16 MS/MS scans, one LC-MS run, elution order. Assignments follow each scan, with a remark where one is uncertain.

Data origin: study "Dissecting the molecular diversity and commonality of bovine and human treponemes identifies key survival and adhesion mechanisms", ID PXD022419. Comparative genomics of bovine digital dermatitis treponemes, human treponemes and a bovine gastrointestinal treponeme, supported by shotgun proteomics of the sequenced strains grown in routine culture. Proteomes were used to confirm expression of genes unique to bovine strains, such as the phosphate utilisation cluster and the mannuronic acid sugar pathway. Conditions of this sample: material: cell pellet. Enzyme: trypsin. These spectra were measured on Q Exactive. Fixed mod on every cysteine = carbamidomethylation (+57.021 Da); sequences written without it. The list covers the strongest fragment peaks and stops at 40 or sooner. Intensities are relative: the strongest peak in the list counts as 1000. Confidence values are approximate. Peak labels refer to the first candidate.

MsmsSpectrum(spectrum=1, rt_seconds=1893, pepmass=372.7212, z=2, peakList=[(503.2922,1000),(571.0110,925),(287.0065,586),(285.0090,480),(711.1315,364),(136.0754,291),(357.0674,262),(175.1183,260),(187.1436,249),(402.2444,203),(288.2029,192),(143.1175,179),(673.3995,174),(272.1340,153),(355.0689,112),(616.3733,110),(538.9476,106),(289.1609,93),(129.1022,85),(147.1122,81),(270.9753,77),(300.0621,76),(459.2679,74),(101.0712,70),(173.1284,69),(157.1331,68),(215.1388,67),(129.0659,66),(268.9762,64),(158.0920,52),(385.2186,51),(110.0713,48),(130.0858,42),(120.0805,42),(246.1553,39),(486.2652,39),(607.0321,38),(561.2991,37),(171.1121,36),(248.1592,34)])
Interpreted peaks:
  175.1183 y1
  289.1609 y2
  402.2444 y3
  503.2922 y4
  616.3733 y5
  673.3995 y6
  129.0659 b2
  158.0920 y1-NH3
  272.1340 y2-NH3
  385.2186 y3-NH3
  486.2652 y4-NH3
  101.0712 a2
Leading candidate: AGITLNR [very strong, 99%]
Modifications: none | Calculated monoisotopic mass: 743.4290 Da | Backbone bonds with an ion: 6 of 6 | Source protein: Large ribosomal subunit protein bL20 (rplT, A0AA87NMC5) | Residues whose order the peaks leave open: none

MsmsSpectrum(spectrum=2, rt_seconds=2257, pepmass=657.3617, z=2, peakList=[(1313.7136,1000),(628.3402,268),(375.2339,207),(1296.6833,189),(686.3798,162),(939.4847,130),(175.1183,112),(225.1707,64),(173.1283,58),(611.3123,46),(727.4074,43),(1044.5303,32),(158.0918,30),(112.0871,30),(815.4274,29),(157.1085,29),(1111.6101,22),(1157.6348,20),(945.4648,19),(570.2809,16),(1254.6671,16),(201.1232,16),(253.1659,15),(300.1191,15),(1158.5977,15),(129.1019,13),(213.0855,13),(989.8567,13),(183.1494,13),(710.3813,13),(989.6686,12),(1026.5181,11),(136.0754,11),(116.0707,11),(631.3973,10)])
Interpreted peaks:
  175.1183 y1
  375.2339 y3
  686.3798 y6
  945.4648 y9
  1044.5303 y10
  628.3402 b6
  727.4074 b7
  939.4847 b9
  1026.5181 b10
  157.1085 y1-H2O
  158.0918 y1-NH3
  570.2809 y5-NH3
  253.1659 b2-NH3
  611.3123 b6-NH3
  710.3813 b7-NH3
  1313.7136 precursor
  173.1283 int SL-CO
  201.1232 int SL
  213.0855 int PD
  300.1191 int PDS
  112.0871 immonium R-NH3
Leading candidate: RIVSGDVPDSLR [very strong, 99%]
Modifications: none | Calculated monoisotopic mass: 1312.7099 Da | Backbone bonds with an ion: 7 of 11 | Source protein: Chaperone protein ClpB (clpB, A0AA87TF51) | Residues whose order the peaks leave open: R1-I2, S4-D6, P8-D9

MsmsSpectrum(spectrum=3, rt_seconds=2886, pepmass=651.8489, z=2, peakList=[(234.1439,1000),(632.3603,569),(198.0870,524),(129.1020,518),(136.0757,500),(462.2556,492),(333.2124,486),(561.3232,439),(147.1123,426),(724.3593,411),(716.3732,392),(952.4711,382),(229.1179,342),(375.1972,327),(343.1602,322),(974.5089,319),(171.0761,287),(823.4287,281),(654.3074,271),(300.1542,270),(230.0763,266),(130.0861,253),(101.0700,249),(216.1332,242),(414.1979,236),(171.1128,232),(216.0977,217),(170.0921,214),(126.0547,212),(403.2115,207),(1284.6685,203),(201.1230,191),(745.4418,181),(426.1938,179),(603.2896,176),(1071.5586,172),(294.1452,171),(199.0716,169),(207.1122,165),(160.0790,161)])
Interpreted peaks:
  147.1123 y1
  234.1439 y2
  333.2124 y3
  462.2556 y4
  561.3232 y5
  632.3603 y6
  745.4418 y7
  974.5089 y9
  216.0977 b2
  129.1020 y1-H2O
  130.0861 y1-NH3
  216.1332 y2-H2O
  198.0870 b2-H2O
  199.0716 b2-NH3
  426.1938 b4-H2O
  654.3074 b6-NH3
  724.3593 b7-H2O
  823.4287 b8-H2O
  952.4711 b9-H2O
  101.0700 a1
  171.1128 int AV
  201.1230 int SI
  229.1179 int ID
  230.0763 int DN
  300.1542 int AVE
  343.1602 int IDN
  414.1979 int DNLA
Leading candidate: QSIDNLAVEVSK [very strong, 99%]
Modifications: none | Calculated monoisotopic mass: 1301.6827 Da | Backbone bonds with an ion: 9 of 11 | Source protein: Methyl-accepting chemotaxis protein (HMPREF9195_00557, A0AA87TFQ9) | Residues whose order the peaks leave open: Q1-S2, D4-N5
Likely also present: MTAGNIIAEPMR/2 at m/z 652.33, with y3 403.2115, y5 603.2896, y6 716.3732, y10 1071.5586

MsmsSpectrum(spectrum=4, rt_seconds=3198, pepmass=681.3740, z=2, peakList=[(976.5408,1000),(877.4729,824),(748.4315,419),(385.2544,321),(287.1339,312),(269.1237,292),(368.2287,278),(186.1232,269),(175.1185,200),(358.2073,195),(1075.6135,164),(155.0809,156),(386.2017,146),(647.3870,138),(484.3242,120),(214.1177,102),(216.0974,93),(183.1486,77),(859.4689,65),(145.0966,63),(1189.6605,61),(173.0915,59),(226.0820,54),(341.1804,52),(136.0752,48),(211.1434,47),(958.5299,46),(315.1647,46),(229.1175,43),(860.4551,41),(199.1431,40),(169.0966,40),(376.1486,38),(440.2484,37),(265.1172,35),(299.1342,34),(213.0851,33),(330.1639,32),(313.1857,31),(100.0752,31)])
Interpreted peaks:
  175.1185 y1
  385.2544 y3
  484.3242 y4
  647.3870 y5
  748.4315 y6
  877.4729 y7
  976.5408 y8
  1075.6135 y9
  1189.6605 y10
  173.0915 b2
  287.1339 b3
  386.2017 b4
  368.2287 y3-NH3
  859.4689 y7-H2O
  860.4551 y7-NH3
  958.5299 y8-H2O
  155.0809 b2-H2O
  269.1237 b3-H2O
  145.0966 a2
  358.2073 a4
  183.1486 int PI-CO
  186.1232 int NV-CO
  199.1431 int VV
  211.1434 int PI
  214.1177 int NV
  216.0974 int TN
  229.1175 int VE
  265.1172 int TY
  313.1857 int NVV
  315.1647 int TNV
  330.1639 int VET
  136.0752 immonium Y
Leading candidate: ATNVVETYVPIR [very strong, 99%]
Modifications: none | Calculated monoisotopic mass: 1360.7351 Da | Backbone bonds with an ion: 9 of 11 | Source protein: 5'-Nucleotidase C-terminal domain-containing protein (HMPREF9195_01411, A0AA87NRB0) | Residues whose order the peaks leave open: A1-T2, P10-I11

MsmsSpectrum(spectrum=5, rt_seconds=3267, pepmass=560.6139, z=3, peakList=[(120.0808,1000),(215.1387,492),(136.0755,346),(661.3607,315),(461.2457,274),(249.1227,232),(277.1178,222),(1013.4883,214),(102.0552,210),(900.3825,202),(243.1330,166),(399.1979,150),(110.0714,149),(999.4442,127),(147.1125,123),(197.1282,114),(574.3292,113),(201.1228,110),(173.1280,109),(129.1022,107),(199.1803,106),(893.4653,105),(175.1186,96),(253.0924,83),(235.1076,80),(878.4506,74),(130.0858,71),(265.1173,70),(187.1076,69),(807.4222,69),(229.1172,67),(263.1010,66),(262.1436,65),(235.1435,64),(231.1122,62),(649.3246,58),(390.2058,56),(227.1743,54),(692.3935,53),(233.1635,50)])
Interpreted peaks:
  175.1186 y1
  390.2058 y3
  461.2457 y4
  574.3292 y5
  661.3607 y6
  229.1172 b2
  201.1228 a2
  102.0552 immonium E
  120.0808 immonium F
Leading candidate: VESVNFEDVSIAQSR [strong, 90%]
Modifications: none | Calculated monoisotopic mass: 1678.8162 Da | Backbone bonds with an ion: 6 of 14 | Source protein: Transcription termination factor Rho (rho, A0AA87NL78) | Residues whose order the peaks leave open: V1-E2, S3-V9, Q13-S14

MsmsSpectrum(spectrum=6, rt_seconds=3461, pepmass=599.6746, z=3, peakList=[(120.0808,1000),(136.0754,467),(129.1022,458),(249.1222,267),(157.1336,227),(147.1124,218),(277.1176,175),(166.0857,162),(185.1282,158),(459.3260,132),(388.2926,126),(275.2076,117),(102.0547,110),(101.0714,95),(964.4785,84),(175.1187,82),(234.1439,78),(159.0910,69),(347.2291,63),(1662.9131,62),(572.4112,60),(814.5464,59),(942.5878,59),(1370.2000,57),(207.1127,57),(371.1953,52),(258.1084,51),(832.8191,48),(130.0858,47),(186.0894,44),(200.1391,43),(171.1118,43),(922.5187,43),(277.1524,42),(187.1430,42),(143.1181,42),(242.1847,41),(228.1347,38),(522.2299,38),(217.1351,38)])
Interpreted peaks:
  147.1124 y1
  275.2076 y2
  388.2926 y3
  459.3260 y4
  572.4112 y5
  814.5464 y7
  942.5878 y8
  185.1282 b2
  129.1022 y1-H2O
  130.0858 y1-NH3
  157.1336 a2
  101.0714 immonium Q
  102.0547 immonium E
Leading candidate: LADNQEALQELIAIKK [very strong, 99%]
Modifications: none | Calculated monoisotopic mass: 1796.0044 Da | Backbone bonds with an ion: 8 of 15 | Source protein: Alpha-1,4 glucan phosphorylase (HMPREF9195_00355, A0AA87NN68) | Residues whose order the peaks leave open: L1-A2, D3-L8, E10-L11

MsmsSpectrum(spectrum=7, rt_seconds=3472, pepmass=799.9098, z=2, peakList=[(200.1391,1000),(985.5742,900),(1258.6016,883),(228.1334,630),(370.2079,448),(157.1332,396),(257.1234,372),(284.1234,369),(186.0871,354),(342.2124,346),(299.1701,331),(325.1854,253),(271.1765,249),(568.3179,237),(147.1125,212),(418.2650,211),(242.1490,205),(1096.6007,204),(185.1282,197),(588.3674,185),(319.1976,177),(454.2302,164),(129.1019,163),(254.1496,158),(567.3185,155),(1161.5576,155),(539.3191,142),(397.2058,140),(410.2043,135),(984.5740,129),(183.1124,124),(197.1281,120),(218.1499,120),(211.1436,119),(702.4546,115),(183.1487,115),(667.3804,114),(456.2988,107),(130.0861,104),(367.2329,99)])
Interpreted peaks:
  147.1125 y1
  1161.5576 y10
  1258.6016 y11
  228.1334 b2
  129.1019 y1-H2O
  130.0861 y1-NH3
  200.1391 a2
Leading candidate: NIIPPESIQEAMEK [strong, 90%]
Modifications: none | Calculated monoisotopic mass: 1597.8022 Da | Backbone bonds with an ion: 4 of 13 | Source protein: Protein QmcA (HMPREF9195_01783, A0AA87TEC0) | Residues whose order the peaks leave open: N1-I2, P5-E13

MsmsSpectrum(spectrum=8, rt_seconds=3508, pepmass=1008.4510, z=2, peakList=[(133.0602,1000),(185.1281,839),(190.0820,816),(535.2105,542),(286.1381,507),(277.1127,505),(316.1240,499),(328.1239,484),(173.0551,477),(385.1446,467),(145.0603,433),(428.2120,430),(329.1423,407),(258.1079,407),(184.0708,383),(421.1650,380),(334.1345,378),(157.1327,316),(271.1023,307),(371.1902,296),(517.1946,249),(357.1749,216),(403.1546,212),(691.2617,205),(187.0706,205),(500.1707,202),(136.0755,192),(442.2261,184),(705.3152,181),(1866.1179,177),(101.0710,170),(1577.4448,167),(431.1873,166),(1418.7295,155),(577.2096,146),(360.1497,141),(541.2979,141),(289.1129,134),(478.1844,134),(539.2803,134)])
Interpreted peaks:
  133.0602 y1
  190.0820 y2
  277.1127 y3
  334.1345 y4
  421.1650 y5
  478.1844 y6
  535.2105 y7
  705.3152 y9
  185.1281 b2
  541.2979 b6
  173.0551 y2-NH3
  316.1240 y4-H2O
  403.1546 y5-H2O
  517.1946 y7-H2O
  157.1327 a2
  145.0603 int GS
  187.0706 int DA
  258.1079 int DAA
  286.1381 int AVD
  289.1129 int GSGS
  357.1749 int AVDA
  360.1497 int SSQG
  101.0710 immonium Q
  136.0755 immonium Y
Leading candidate: IAVDAASSYMSSQGLGGSGSGN [strong, 90%]
Modifications: none | Calculated monoisotopic mass: 2014.8902 Da | Backbone bonds with an ion: 10 of 21 | Source protein: FMN-binding domain-containing protein (HMPREF9195_00465, A0AA87NTE0) | Residues whose order the peaks leave open: I1-A2, V3-A6, S7-Q13, G14-L15

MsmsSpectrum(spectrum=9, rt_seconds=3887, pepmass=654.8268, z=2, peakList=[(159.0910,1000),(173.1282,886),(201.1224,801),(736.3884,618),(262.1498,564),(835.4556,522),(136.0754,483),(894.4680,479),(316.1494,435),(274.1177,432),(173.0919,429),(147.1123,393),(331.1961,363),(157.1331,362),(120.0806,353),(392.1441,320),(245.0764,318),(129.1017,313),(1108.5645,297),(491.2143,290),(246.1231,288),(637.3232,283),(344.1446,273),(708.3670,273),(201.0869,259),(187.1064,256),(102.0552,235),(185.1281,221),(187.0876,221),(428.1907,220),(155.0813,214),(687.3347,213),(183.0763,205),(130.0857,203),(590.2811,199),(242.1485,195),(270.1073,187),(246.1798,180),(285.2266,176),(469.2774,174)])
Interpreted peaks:
  147.1123 y1
  246.1798 y2
  637.3232 y5
  736.3884 y6
  835.4556 y7
  1108.5645 y9
  201.0869 b2
  129.1017 y1-H2O
  130.0857 y1-NH3
  183.0763 b2-H2O
  270.1073 b3-H2O
  102.0552 a1
  173.0919 a2
  344.1446 int VDE
  392.1441 int DEF
  491.2143 int VDEF
  120.0806 immonium F
  159.0910 immonium W
Leading candidate: EASWVVDEFVK [very strong, 99%]
Modifications: none | Calculated monoisotopic mass: 1307.6398 Da | Backbone bonds with an ion: 6 of 10 | Source protein: Flavodoxin-like domain-containing protein (HMPREF9195_00591, A0AA87NNM0) | Residues whose order the peaks leave open: E1-A2, S3-W4, D7-F9

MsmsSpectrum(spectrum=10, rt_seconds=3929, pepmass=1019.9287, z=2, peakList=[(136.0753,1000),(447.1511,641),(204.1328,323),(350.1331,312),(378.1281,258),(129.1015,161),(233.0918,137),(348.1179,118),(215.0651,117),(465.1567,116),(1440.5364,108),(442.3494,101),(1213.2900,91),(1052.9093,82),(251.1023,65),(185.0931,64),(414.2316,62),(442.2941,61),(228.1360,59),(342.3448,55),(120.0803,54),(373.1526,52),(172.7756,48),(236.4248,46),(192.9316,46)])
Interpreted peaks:
  204.1328 y2
  215.0651 b2
  378.1281 b3
  465.1567 b4
  129.1015 y1-H2O
  414.2316 y4-NH3
  447.1511 b4-H2O
  350.1331 a3
  185.0931 int PS
  228.1360 int QV
  233.0918 int YS-H2O
  251.1023 int YS
  120.0803 immonium F
  136.0753 immonium Y
Leading candidate: [Acetyl]-GDYSMPSYFQNM[Oxidation]EQVGK [weak, 60%]; [Acetyl]-GDYSM[Oxidation]PSYFQNMEQVGK [very weak, 30%]
The peaks do not settle the modification site.
Source protein: Glutaconyl-CoA decarboxylase subunit alpha (HMPREF9195_01433, A0AA87TER5)

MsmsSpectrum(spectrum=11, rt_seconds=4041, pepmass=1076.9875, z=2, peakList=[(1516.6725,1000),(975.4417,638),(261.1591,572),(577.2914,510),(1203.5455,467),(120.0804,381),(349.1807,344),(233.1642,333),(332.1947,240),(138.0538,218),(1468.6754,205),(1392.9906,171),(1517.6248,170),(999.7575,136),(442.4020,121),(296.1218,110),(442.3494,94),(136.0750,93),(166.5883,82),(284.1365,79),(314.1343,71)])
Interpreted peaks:
  349.1807 y3
  577.2914 y5
  975.4417 y8
  1203.5455 y10
  1516.6725 y13
  261.1591 b2
  332.1947 b3
  233.1642 a2
  284.1365 int PW
  296.1218 int PSE-H2O
  314.1343 int PSE
  120.0804 immonium F
Leading candidate: FLAM[Oxidation]GTPSEPMPWDLDSSR [strong, 90%]
Modifications: oxidation on M4 | Calculated monoisotopic mass: 2151.9605 Da | Backbone bonds with an ion: 7 of 18 | Source protein: Lipoprotein (HMPREF9195_00111, A0AA87NTA4) | Residues whose order the peaks leave open: F1-L2, M4-T6, P7-E9, P10-M11, P12-D14, L15-D16, S17-R19

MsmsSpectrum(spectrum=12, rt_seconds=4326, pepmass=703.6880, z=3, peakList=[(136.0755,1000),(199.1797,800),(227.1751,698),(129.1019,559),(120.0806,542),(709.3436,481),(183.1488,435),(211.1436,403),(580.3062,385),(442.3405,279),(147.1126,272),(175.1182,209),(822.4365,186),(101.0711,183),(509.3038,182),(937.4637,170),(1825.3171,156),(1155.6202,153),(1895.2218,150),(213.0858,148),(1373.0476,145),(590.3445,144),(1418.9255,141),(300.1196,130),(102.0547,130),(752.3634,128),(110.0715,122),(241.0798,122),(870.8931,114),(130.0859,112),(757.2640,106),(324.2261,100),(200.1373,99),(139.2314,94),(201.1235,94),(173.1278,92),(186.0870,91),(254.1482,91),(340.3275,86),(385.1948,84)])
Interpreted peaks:
  175.1182 y1
  580.3062 y4
  709.3436 y5
  822.4365 y6
  937.4637 y7
  254.1482 b3
  129.1019 a2
  324.2261 int PLL
  509.3038 int PLLGQ
  101.0711 immonium Q
  102.0547 immonium E
  136.0755 immonium Y
Leading candidate: GVPLLGQYSQEDLEEYIR [strong, 90%]
Modifications: none | Calculated monoisotopic mass: 2108.0426 Da | Backbone bonds with an ion: 6 of 17 | Source protein: Uncharacterized protein (HMPREF9195_01175, A0AA87NQY7) | Residues whose order the peaks leave open: G1-P3, L4-E11, E15-I17

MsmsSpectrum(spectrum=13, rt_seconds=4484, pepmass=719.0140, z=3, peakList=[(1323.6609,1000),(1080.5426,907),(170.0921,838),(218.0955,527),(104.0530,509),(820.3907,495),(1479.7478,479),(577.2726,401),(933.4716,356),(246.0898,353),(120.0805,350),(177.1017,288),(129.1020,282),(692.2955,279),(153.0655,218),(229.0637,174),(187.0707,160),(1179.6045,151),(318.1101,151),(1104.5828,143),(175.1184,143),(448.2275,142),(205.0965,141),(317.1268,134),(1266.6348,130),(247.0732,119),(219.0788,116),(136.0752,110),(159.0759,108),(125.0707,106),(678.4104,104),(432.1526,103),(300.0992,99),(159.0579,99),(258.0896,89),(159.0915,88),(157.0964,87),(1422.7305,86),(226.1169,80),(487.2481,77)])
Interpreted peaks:
  175.1184 y1
  448.2275 y3
  577.2726 y4
  692.2955 y5
  820.3907 y6
  933.4716 y7
  1080.5426 y8
  1179.6045 y9
  1266.6348 y10
  1323.6609 y11
  1422.7305 y12
  1479.7478 y13
  246.0898 b2
  317.1268 b3
  432.1526 b4
  229.0637 b2-NH3
  300.0992 b3-NH3
  218.0955 a2
  129.1020 int GV-CO
  157.0964 int GV
  159.0759 int AD-CO
  187.0707 int AD
  219.0788 int DM-CO
  247.0732 int DM
  318.1101 int MAD
  104.0530 immonium M
  120.0805 immonium F
  159.0915 immonium W
Leading candidate: NMADMLGVGSVFIKDESWR [very strong, 99%]
Modifications: none | Calculated monoisotopic mass: 2154.0238 Da | Backbone bonds with an ion: 15 of 18 | Source protein: Diaminopropionate ammonia-lyase (HMPREF9195_01607, A0AA87TG86) | Residues whose order the peaks leave open: N1-M2, M5-L6, S17-W18

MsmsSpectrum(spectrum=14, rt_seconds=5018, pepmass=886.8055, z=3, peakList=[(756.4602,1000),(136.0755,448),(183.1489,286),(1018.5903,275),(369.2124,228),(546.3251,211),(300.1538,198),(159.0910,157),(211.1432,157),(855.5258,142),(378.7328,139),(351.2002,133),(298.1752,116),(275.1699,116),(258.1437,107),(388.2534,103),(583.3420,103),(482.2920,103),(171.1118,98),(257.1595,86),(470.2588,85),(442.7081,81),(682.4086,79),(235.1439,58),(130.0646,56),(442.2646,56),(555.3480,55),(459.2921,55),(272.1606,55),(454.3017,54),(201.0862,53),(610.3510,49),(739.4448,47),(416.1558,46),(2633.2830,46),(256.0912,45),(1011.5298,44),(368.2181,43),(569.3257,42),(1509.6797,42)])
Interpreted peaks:
  275.1699 y2
  388.2534 y3
  459.2921 y4
  546.3251 y5
  756.4602 y7
  378.7328 y7²⁺
  855.5258 y8
  1018.5903 y9
  171.1118 b2
  300.1538 b3
  470.2588 b5
  583.3420 b6
  682.4086 b7
  1011.5298 b10
  257.1595 y2-H2O
  258.1437 y2-NH3
  442.2646 y4-NH3
  272.1606 a3
  555.3480 a6
  183.1489 int PI-CO
  201.0862 int AE
  211.1432 int PI
  298.1752 int PIS
  369.2124 int PISA
  416.1558 int WGGD
  482.2920 int PISAL
  610.3510 int PISALQ
  136.0755 immonium Y
  159.0910 immonium W
Leading candidate: LGELGLVAEEWGGDTIYVPISALQK [very strong, 99%]
Modifications: none | Calculated monoisotopic mass: 2657.3952 Da | Backbone bonds with an ion: 13 of 24 | Source protein: Translation initiation factor IF-2 (infB, A0AA87TFZ0) | Residues whose order the peaks leave open: L1-G2, L4-G5, A8-E10, W11-I16, P19-I20, Q24-K25

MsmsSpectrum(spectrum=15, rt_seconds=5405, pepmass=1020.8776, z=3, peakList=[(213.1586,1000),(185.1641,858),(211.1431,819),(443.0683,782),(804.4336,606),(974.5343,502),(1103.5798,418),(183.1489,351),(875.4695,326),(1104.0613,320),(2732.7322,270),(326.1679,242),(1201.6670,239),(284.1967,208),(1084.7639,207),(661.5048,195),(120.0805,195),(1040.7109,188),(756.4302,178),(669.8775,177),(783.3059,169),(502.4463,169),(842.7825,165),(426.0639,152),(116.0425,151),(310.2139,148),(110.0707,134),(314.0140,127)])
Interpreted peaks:
  804.4336 y7
  875.4695 y8
  974.5343 y9
  1201.6670 y11
  669.8775 y12²⁺
  1103.5798 y21²⁺
  213.1586 b2
  284.1967 b3
  756.4302 b7
  185.1641 a2
  183.1489 int PL-CO
  211.1431 int PL
  310.2139 int PLV
  326.1679 int DPL
  110.0707 immonium H
  120.0805 immonium F
Leading candidate: VLAFDPLVPDGIGEDAIHNIVAPFINSAR [strong, 90%]
Modifications: none | Calculated monoisotopic mass: 3059.6080 Da | Backbone bonds with an ion: 9 of 28 | Source protein: Dipeptidase (HMPREF9195_01926, A0AA87NL07) | Residues whose order the peaks leave open: V1-L2, F4-L7, P9-I17, N19-I20, P23-R29

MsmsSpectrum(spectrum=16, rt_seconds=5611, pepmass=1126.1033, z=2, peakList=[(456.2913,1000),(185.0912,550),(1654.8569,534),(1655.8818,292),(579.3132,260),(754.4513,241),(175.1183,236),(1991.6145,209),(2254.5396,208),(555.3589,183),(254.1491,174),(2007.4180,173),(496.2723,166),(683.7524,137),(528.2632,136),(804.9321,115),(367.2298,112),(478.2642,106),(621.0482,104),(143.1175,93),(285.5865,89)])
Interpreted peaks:
  175.1183 y1
  456.2913 y4
  555.3589 y5
  754.4513 y7
  1654.8569 y15
  496.2723 b5
  478.2642 b5-H2O
  579.3132 b6-H2O
  254.1491 a3
  528.2632 int PTTLD
Leading candidate: [Gln->pyro-Glu]-QLGLTTPTTLDEMIAQVPAIR [strong, 90%]
Modifications: cyclisation to pyroglutamate on the N-terminus | Calculated monoisotopic mass: 2250.1930 Da | Backbone bonds with an ion: 6 of 20 | Source protein: Multiple sugar transport system substrate-binding protein (HMPREF9195_01391, A0AA87NRL8) | Residues whose order the peaks leave open: Q1-T5, P7-I14, A15-Q16, P18-I20